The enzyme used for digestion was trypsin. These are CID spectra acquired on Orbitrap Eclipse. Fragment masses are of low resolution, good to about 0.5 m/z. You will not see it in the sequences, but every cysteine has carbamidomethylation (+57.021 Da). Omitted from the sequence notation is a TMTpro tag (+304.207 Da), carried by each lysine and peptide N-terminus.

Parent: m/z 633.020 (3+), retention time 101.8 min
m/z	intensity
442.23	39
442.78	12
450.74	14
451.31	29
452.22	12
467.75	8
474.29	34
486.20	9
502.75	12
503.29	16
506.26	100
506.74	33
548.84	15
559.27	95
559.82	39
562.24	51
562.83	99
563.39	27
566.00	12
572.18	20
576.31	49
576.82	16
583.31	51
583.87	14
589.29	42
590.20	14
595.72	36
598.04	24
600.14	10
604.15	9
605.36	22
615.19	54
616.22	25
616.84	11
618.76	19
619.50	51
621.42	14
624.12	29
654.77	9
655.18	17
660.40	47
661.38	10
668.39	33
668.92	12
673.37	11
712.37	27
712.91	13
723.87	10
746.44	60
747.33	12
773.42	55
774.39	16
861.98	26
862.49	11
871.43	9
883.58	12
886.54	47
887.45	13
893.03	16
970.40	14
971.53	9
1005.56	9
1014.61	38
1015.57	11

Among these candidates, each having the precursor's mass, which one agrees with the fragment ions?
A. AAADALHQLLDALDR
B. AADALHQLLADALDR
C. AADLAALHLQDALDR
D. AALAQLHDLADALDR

Choose B, AADALHQLLADALDR. Number of matched b and y ions: 6 for A, 18 for B, 9 for C and 10 for D.

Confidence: near certain
Interpreted peaks: 442.23 b6++, 474.29 y4+, 506.26 b7++, 562.24 b3+, 562.83 b8++, 576.31 y10++, 589.29 y5+, 590.20 y5+ iso1, 605.36 a4+, 619.50 b9++, 655.18 b10++, 660.40 y6+, 661.38 y6+ iso1, 668.39 y12++, 712.37 b11++, 746.44 b5+, 747.33 b5+ iso1, 773.42 y7+, 774.39 y7+ iso1, 861.98 b14++, 883.58 b6+, 886.54 y8+, 887.45 y8+ iso1, 1014.61 y9+, 1015.57 y9+ iso1